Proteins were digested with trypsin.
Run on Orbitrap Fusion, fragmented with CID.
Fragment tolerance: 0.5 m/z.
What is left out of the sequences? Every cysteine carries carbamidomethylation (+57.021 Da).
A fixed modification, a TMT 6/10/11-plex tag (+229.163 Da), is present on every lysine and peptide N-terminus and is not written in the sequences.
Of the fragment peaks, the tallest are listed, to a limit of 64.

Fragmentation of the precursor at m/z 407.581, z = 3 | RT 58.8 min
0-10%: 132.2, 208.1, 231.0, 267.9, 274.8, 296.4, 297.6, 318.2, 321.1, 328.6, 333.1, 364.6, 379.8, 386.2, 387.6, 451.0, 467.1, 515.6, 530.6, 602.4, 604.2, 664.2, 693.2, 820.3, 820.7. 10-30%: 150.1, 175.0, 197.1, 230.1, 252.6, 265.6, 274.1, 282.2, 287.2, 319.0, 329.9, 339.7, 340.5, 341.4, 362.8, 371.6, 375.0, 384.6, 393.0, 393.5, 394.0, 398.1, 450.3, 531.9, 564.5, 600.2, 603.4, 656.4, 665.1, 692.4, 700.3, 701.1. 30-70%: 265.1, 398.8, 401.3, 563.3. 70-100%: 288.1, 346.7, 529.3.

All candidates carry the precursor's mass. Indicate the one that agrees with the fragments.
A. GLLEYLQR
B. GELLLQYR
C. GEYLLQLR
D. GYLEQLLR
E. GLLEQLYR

D, i.e. GYLEQLLR. The b and y ions that match come to 2 for A, 5 for B, 6 for C, 12 for D and 3 for E.

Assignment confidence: 0.99
Annotated peaks:
* 175.0 = y1
* 288.1 = y2
* 401.3 = y3
* 529.3 = y4
* 265.1 = y4++
* 329.9 = y5++
* 386.2 = y6++
* 287.2 = b1
* 450.3 = b2
* 563.3 = b3
* 692.4 = b4
* 346.7 = b4++
* 564.5 = b3 13C
* 693.2 = b4 13C